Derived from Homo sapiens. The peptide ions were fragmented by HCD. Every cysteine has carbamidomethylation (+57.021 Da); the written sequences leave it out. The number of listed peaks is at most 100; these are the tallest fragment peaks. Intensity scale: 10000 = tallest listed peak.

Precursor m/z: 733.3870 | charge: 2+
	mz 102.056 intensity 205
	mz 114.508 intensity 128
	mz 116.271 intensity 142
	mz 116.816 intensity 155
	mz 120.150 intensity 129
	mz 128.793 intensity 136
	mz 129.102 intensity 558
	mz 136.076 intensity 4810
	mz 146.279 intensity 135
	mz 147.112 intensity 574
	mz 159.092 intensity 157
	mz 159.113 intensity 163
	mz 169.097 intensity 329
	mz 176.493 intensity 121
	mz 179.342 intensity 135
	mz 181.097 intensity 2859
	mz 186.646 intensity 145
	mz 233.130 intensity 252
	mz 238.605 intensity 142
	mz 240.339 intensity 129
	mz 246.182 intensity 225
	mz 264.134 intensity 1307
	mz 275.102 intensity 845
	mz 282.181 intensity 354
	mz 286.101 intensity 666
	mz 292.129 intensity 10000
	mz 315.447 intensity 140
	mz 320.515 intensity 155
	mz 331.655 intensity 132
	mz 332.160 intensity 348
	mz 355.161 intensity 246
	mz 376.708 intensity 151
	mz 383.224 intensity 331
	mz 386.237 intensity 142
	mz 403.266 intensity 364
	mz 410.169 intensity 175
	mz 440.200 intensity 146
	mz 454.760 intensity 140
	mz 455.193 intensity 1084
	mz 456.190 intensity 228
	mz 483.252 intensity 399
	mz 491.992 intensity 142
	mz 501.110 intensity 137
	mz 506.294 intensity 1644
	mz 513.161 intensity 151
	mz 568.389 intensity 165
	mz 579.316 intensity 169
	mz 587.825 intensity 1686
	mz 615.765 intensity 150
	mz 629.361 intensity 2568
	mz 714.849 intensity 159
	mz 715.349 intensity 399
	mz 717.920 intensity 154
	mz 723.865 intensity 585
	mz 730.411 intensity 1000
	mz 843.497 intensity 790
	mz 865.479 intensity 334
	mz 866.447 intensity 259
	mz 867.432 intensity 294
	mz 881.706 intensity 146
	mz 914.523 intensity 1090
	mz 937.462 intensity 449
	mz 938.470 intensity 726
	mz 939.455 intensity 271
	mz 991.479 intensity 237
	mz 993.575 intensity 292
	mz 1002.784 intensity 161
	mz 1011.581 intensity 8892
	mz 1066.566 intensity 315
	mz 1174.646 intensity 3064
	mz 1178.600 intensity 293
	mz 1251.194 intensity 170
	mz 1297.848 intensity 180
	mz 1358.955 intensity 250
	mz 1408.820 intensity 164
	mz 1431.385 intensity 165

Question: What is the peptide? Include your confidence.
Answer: YQYPALTPEQKK
Estimated confidence: very strong, 99%

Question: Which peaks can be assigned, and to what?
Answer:
- b2, 292.129
- y9, 1011.581
- imm Y, 136.076
- y10, 1174.646
- y5, 629.361
- y10²⁺, 587.825
- y9²⁺, 506.294
- a2, 264.134
- y8, 914.523
- b3, 455.193
- y6, 730.411
- b2-NH3, 275.102
- y7, 843.497
- y1, 147.112
- y1-H2O, 129.102
- int(PEQK), 483.252
- y3, 403.266
- int(PAL), 282.181
- int(YPA), 332.160
- int(PA), 169.097
- y9-H2O, 993.575
- int(PEQ), 355.161
- imm E, 102.056
- y10-NH3²⁺, 579.316
- y3-NH3, 386.237

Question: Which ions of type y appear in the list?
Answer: y1, y3, y5, y6, y7, y8, y9 and y10.